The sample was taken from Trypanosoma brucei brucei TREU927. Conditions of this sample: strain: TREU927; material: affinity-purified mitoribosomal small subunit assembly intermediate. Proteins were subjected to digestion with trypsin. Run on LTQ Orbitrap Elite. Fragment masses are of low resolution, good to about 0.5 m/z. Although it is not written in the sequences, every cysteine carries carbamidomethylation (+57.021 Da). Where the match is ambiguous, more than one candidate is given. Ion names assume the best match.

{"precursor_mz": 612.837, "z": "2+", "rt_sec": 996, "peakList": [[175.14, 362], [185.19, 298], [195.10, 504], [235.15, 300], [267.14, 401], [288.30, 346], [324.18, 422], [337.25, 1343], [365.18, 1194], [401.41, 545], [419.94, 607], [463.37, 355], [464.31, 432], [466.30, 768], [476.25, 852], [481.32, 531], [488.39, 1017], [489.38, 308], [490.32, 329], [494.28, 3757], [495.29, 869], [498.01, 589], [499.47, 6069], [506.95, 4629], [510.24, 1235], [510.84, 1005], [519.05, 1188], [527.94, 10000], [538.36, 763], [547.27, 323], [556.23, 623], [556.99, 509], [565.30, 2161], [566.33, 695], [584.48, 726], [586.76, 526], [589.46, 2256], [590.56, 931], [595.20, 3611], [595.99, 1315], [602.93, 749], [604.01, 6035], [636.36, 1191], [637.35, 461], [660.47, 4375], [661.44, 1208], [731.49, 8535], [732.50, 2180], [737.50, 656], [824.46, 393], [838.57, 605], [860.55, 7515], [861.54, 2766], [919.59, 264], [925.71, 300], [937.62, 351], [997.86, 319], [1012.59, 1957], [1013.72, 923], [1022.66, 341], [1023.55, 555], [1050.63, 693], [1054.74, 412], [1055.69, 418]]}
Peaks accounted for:
mz,ion
175.14,y1 +R
288.30,y2 +L
401.41,y3 +I
488.39,y4 +S
589.46,y5 +T
660.47,y6 +A
731.49,y7 +A
860.55,y8 +E
499.47,y9^2 +H
1054.74,y10 +G
527.94,y10^2
584.48,y11^2 +I
365.18,b4
494.28,b5 +E
565.30,b6 +A
636.36,b7 +A
737.50,b8 +T
824.46,b9 +S
937.62,b10 +I
1050.63,b11 +L
519.05,y10-H2O^2
476.25,b5-H2O
547.27,b6-H2O
919.59,b10-H2O
337.25,a4
466.30,a5
604.01,prec-H2O^2
489.38,y4 13C
495.29,b5 13C
566.33,b6 13C
590.56,y5 13C
637.35,b7 13C
661.44,y6 13C
732.50,y7 13C
861.54,y8 13C
Candidates, best first: {"GIGHEAATSILR": "confident"}
Calculated mass: 1223.6622 Da | Source protein: Uncharacterized protein (Tb09.160.4750, Q38ET1) | Precursor neutral mass: 1223.659 Da